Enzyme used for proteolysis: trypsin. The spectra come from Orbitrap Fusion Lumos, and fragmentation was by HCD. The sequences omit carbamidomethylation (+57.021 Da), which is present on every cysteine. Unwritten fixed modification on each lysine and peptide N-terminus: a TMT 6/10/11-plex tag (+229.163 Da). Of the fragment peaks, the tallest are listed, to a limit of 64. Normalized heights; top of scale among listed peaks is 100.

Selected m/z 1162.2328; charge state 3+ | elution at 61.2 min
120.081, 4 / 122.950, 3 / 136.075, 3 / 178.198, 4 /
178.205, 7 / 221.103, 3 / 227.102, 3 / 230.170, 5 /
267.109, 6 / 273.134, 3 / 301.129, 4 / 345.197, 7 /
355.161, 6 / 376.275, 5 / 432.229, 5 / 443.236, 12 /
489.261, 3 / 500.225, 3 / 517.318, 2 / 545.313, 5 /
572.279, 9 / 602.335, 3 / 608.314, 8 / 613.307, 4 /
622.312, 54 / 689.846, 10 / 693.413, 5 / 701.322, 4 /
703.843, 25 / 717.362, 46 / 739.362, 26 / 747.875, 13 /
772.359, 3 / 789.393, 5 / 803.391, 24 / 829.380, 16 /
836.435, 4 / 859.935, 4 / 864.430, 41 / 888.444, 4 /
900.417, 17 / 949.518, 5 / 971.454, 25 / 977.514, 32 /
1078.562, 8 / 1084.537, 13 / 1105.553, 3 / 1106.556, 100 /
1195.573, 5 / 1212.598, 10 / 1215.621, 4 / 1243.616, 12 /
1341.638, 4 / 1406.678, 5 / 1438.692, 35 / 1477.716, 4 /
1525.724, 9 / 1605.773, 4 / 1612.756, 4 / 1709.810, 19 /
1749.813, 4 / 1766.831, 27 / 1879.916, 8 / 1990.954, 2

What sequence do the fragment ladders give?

In neutral form, the 3+ precursor at m/z 1162.2328 has a mass of 3483.677 Da.

y-ion series, C-terminus onward, starting at 19.018 (water plus a proton):
y ion 443.236: +424.218 = a gap, not read here
y ion 572.279: +129.043 = E
y ion 701.322: +129.043 = E
y ion 772.359: +71.037 = A
y ion 829.380: +57.021 = G
y ion 900.417: +71.037 = A
y ion 971.454: +71.037 = A
y ion 1084.537: +113.083 = L/I
y ion 1212.598: +128.061 = Q
y ion 1341.638: +129.040 = E
y ion 1438.692: +97.054 = P
y ion 1525.724: +87.032 = S
y ion 1612.756: +87.032 = S
y ion 1709.810: +97.054 = P
y ion 1766.831: +57.021 = G
y ion 1879.916: +113.085 = L/I
From the last y ion up to MH+: 1604.77 = a gap, not read here

Start at 1.007 (a proton) and follow the b series from the N-terminus:
b1 345.197: +344.190 = D with the terminal +229.16
b2 432.229: +87.032 = S
b3 545.313: +113.084 = L/I
b4 602.335: +57.022 = G
b5 717.362: +115.027 = D
b6 864.430: +147.068 = F
b7 977.514: +113.084 = L/I
b8 1106.556: +129.042 = E
b9 1243.616: +137.060 = H
b10 1406.678: +163.062 = Y
b11 1477.716: +71.038 = A
b12 1605.773: +128.057 = Q

That gives DSLGDFLEHYAQLGPSSPEQLAAGAEE[gap 424.218]; these steps do not settle the rest. Read L as L or I.

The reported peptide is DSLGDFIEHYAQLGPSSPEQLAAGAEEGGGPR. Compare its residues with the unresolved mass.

424.218 = GGGPR (calculated 424.218)
The whole peptide comes to 3483.675 Da, against 3483.677 measured.

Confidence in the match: 99%
Annotated peaks: y5 443.236, y6 572.279, y7 701.322, y8 772.359, y9 829.380, y10 900.417, y11 971.454, y12 1084.537, y13 1212.598, y14 1341.638, y15 1438.692, y16 1525.724, y17 1612.756, y18 1709.810, y19 1766.831, y20 1879.916, b1 345.197, b2 432.229, b3 545.313, b4 602.335, b5 717.362, b6 864.430, b7 977.514, b8 1106.556, b9 1243.616, b9++ 622.312, b10 1406.678, b10++ 703.843, b11 1477.716, b11++ 739.362, b12 1605.773, b12++ 803.391, b13++ 859.935, b14++ 888.444, y13-NH3 1195.573, y19-NH3 1749.813, y21-NH3 1990.954, b9-H2O++ 613.307, a3 517.318, a6 836.435, a7 949.518, a8 1078.562, a9 1215.621, internal-PE 227.102, internal-EH 267.109, internal-HY-CO 273.134, internal-HY 301.129, internal-PEQ 355.161, internal-HYAQ 500.225, Imm-F 120.081, Imm-Y 136.075, intact tag 230.170